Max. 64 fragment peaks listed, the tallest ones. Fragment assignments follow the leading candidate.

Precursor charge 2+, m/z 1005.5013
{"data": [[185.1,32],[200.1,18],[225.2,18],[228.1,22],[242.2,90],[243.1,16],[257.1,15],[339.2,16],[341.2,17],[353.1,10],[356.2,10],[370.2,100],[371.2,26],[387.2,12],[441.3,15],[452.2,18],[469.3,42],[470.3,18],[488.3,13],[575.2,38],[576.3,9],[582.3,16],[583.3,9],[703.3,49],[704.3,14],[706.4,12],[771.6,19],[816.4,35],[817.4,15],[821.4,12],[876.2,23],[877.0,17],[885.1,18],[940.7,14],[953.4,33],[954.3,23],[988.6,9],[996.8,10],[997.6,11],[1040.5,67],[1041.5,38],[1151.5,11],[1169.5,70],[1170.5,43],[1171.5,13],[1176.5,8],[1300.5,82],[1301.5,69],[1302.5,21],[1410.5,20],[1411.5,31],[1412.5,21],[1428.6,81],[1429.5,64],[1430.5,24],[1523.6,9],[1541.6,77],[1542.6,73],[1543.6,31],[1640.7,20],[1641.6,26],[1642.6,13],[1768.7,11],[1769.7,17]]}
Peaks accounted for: 185.1 y1 +R(+10) | 387.2 y3 +SD | 488.3 y4 +T | 575.2 y5 +S | 703.3 y6 +Q | 816.4 y7 +I | 953.4 y8 +H | 1040.5 y9 +S | 1169.5 y10 +E | 1300.5 y11 +M | 1428.6 y12 +Q | 1541.6 y13 +L | 771.6 y13++ | 1640.7 y14 +V | 1768.7 y15 +Q | 885.1 y15++ | 242.2 b2 +LQ | 370.2 b3 +Q | 469.3 b4 +V | 582.3 b5 +L | 1151.5 y10-H2O | 1410.5 y12-H2O | 1411.5 y12-NH3 | 1523.6 y13-H2O | 225.2 b2-NH3 | 353.1 b3-NH3 | 452.2 b4-NH3 | 1176.5 b10-H2O | 441.3 a4 | 996.8 prec-H2O++ | 371.2 b3 M+1 | 470.3 b4 M+1 | 576.3 y5 M+1 | 704.3 y6 M+1 | 817.4 y7 M+1 | 954.3 y8 M+1 | 1041.5 y9 M+1 | 1170.5 y10 M+1 | 1301.5 y11 M+1 | 1412.5 y12-NH3 M+1 | 1429.5 y12 M+1 | 1542.6 y13 M+1
Suggested sequence: LQQVLQMESHIQSTSDR(+10) (confident, 99%)
Mods: a heavy SILAC label on R17 | Bond coverage: 14 of 16 | Observed mass: 2008.988 Da

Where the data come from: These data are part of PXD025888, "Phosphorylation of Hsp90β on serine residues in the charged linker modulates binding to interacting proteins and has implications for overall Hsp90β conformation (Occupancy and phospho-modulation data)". Source species: Homo sapiens. The instrument in this experiment was Orbitrap Fusion. Expect fragment mass errors of up to 0.5 m/z.